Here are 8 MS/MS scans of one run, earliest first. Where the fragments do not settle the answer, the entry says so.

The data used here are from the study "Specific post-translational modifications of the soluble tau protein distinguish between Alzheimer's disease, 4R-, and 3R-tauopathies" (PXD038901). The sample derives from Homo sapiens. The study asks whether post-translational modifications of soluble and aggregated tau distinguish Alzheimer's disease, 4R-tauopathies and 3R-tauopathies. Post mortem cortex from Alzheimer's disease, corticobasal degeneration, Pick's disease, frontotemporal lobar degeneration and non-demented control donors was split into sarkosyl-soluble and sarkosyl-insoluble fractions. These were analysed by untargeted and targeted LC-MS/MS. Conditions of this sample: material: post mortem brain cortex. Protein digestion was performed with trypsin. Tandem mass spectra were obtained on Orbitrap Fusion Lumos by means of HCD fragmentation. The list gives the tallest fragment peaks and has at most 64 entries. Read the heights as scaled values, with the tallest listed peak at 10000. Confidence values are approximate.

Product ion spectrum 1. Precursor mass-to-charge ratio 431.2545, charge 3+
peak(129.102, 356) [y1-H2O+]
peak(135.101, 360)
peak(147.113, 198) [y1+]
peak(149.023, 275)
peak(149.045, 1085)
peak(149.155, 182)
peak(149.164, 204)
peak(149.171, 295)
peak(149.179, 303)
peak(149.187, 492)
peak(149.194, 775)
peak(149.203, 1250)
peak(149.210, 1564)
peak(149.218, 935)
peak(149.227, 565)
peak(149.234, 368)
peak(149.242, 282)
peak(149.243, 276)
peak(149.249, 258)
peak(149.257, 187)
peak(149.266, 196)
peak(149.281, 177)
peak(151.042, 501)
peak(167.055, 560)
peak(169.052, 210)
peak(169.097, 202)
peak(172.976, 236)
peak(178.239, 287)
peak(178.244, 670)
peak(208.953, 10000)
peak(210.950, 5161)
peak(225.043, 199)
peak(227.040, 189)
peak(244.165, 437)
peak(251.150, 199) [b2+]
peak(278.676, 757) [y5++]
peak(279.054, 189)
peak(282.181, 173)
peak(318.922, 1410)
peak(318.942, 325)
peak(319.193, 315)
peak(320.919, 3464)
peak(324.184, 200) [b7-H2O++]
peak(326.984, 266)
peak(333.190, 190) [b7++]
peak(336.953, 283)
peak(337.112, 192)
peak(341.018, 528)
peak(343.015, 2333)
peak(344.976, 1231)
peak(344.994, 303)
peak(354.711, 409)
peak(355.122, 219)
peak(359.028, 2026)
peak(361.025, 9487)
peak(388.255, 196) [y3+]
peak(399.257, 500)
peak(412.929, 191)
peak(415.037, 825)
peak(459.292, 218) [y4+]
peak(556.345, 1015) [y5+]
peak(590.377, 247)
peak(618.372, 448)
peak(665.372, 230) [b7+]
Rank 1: LHKGSAAAPALQK (0.65); else other (0.35)

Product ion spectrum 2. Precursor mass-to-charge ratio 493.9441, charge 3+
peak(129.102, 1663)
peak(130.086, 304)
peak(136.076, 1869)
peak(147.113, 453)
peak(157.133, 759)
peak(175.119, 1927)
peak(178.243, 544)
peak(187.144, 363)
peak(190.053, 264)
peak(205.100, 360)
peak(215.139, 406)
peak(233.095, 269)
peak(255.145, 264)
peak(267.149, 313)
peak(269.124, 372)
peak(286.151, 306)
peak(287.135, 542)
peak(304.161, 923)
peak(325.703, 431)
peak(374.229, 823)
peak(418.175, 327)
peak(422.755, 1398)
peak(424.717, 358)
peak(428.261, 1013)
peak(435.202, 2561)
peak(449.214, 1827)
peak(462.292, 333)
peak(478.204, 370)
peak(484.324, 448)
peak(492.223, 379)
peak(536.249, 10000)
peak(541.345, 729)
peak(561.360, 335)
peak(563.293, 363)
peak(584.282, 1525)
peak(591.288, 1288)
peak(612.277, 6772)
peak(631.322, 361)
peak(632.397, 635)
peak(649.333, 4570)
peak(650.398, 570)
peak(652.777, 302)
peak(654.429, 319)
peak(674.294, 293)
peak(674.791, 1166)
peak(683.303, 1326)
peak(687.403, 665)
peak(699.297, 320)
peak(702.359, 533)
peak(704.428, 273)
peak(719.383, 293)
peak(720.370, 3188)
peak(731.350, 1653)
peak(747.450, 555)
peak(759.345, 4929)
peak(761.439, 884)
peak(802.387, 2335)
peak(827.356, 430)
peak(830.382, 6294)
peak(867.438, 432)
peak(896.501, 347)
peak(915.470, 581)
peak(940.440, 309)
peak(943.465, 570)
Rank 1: unassigned

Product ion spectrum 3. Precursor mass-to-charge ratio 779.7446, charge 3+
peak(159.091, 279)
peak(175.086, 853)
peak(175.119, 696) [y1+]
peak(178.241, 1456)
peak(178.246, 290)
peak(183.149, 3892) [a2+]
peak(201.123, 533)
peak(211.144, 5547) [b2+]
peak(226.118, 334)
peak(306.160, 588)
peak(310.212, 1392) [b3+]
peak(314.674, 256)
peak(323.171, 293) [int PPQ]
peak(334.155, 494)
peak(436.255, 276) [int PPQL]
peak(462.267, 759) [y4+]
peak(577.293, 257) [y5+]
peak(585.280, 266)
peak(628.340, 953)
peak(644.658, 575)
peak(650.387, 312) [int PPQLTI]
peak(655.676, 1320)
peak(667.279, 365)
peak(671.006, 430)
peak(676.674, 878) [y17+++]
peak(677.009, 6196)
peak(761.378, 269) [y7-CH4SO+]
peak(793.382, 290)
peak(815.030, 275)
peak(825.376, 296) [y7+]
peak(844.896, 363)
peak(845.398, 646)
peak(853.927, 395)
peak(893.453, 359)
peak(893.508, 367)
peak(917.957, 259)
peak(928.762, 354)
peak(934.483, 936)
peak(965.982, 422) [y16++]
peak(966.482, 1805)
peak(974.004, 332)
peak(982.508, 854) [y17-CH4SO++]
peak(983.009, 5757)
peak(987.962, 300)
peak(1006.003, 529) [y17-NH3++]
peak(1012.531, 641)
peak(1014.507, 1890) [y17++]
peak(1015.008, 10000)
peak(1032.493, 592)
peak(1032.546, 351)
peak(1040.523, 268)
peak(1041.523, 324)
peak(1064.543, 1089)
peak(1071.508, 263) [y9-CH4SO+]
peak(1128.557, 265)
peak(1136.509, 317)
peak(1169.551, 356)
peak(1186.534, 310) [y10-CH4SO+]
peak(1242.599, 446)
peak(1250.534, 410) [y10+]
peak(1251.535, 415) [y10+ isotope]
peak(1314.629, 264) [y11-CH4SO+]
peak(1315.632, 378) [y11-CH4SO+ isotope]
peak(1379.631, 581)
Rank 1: PLVPPQLTIKDFYM[Oxidation]TDSISR (0.90)
Theoretical neutral mass: 2336.2086 Da | Protein's organism: Homo sapiens | Termini: one end was not made by the enzyme

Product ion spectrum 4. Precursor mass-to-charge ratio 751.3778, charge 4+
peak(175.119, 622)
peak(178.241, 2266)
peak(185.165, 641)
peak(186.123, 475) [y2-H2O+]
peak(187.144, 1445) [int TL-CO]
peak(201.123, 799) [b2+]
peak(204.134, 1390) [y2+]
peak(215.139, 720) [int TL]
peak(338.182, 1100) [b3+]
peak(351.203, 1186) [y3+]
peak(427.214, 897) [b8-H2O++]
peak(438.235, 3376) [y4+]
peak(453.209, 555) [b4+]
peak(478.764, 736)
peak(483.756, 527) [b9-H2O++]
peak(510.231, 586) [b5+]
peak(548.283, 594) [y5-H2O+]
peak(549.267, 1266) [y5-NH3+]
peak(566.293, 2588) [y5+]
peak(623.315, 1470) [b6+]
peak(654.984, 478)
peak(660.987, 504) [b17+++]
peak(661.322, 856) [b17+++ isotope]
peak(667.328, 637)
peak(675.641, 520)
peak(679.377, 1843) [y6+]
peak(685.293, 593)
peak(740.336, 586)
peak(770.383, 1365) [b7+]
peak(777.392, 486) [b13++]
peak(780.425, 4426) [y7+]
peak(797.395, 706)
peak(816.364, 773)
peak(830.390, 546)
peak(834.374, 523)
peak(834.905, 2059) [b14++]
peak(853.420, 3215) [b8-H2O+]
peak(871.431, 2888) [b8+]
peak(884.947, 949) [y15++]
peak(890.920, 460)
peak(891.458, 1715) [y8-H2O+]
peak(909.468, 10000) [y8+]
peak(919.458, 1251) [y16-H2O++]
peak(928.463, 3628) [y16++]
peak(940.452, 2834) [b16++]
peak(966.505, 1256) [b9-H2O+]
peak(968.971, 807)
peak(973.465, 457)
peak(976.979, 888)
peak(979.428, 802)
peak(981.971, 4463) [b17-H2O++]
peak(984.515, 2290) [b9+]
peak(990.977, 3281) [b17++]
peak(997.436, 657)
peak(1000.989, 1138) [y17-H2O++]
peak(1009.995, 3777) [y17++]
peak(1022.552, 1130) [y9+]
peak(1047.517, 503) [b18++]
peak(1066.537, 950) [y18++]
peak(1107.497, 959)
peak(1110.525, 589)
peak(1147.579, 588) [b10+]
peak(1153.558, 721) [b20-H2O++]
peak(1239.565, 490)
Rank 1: LSHN[Deamidated]GIFTLYSYRDPNTIETLQSFGK (0.98)
Theoretical neutral mass: 3001.4822 Da | Protein's organism: Homo sapiens

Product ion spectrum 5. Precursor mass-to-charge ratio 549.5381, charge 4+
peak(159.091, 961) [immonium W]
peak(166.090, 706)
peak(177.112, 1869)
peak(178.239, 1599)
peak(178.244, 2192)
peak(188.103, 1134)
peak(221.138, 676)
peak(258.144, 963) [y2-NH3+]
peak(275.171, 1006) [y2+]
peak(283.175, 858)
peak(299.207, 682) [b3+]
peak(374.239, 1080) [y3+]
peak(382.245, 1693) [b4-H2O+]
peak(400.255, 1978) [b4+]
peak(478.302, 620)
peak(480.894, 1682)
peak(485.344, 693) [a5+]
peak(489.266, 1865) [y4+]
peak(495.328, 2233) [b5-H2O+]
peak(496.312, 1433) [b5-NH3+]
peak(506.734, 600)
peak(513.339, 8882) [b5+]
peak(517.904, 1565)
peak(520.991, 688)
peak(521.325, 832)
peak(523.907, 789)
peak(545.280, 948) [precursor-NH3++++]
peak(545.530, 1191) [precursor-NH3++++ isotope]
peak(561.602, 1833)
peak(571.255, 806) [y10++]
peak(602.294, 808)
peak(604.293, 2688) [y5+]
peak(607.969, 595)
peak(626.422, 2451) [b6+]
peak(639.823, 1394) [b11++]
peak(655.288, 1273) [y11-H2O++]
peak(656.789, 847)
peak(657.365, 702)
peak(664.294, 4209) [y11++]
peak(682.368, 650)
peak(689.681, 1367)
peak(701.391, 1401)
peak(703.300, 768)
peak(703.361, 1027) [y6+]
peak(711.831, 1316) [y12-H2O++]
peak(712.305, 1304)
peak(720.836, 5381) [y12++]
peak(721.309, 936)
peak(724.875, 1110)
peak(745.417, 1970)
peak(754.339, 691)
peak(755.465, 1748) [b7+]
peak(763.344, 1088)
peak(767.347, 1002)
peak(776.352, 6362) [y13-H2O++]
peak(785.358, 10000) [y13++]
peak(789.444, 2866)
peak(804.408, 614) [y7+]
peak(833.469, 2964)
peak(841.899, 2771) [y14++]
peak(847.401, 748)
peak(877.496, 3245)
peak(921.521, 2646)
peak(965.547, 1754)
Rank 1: KGLTLIELWEGLTVDDVQK, carrying a calcium ion in place of two protons (+37.947 Da) at an undetermined site (0.90)
Protein's organism: Homo sapiens

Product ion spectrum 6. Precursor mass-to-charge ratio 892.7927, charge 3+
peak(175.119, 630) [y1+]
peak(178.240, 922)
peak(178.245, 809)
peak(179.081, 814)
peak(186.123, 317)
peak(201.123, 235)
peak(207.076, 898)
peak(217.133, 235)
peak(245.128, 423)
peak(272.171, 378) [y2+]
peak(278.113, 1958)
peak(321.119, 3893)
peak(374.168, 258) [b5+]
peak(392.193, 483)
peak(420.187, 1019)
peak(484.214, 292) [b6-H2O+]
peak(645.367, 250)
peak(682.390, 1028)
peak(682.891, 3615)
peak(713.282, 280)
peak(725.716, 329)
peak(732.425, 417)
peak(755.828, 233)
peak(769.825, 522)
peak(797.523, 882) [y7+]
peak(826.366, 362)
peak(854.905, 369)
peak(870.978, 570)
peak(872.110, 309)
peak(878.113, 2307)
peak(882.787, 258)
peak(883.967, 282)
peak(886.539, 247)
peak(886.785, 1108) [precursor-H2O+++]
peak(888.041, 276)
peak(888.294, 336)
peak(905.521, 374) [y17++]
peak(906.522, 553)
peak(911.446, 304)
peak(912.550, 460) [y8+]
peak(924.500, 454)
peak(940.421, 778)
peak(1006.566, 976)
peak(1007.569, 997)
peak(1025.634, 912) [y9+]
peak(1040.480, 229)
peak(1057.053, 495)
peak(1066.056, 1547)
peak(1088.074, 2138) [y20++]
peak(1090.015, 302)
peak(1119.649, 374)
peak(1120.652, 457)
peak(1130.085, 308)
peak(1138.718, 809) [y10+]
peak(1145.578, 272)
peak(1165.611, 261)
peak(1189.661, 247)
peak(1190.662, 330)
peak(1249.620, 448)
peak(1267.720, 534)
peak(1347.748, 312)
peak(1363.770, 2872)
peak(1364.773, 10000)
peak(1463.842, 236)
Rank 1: TGGSAQPETPYSGPGLLIDSLVLLPR with a potassium ion in place of a proton (+37.956 Da) (unlocalised) (0.40); else other (0.60)

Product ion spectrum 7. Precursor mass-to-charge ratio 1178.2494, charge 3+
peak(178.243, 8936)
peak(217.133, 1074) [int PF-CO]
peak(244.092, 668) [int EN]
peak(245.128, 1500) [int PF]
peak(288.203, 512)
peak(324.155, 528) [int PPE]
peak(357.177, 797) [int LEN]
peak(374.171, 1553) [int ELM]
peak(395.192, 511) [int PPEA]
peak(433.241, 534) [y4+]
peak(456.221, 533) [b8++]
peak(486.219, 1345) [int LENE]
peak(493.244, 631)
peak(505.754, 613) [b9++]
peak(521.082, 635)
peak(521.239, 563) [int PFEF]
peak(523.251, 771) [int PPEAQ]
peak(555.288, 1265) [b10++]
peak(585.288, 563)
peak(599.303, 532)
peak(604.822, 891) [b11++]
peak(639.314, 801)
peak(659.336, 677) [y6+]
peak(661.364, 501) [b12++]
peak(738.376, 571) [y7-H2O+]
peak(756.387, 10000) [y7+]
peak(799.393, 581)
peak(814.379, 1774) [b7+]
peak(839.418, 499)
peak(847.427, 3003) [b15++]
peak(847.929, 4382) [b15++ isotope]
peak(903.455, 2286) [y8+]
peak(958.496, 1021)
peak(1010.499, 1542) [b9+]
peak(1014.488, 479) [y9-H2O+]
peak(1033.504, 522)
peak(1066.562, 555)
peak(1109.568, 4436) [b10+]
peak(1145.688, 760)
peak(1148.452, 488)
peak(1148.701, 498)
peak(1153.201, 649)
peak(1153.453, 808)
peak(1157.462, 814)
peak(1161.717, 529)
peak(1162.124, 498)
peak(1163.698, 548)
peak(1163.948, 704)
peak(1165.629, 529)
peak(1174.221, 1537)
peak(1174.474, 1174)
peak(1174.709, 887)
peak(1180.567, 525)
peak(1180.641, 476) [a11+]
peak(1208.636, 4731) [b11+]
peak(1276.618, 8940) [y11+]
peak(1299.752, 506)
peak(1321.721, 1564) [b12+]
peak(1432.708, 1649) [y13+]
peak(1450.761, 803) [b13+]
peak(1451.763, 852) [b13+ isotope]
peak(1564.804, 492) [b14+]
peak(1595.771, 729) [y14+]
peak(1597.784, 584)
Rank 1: [Carbamyl]-SAIRDNNPVVVLENELMYGVPFEFPPEAQSK (0.60); else other (0.40)

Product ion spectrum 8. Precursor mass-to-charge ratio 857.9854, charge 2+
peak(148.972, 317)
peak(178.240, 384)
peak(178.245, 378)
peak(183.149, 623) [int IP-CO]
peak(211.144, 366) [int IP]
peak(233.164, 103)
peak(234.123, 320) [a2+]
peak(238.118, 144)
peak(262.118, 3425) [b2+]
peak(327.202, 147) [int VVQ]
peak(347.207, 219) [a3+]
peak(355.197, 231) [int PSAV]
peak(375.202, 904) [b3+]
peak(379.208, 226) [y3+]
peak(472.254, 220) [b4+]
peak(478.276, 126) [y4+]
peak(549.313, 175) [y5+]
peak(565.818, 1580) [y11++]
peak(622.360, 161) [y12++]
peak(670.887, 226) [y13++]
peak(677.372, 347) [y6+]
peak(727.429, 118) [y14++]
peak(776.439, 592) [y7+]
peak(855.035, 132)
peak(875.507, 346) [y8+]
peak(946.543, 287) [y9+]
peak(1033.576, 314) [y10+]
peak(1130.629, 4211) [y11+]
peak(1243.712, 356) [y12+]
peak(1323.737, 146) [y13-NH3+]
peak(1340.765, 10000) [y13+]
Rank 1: [Carbamyl]-AFIPLPSAVVQAVFGR (0.85); else other (0.15)
Theoretical neutral mass: 1713.9566 Da | Protein's organism: Homo sapiens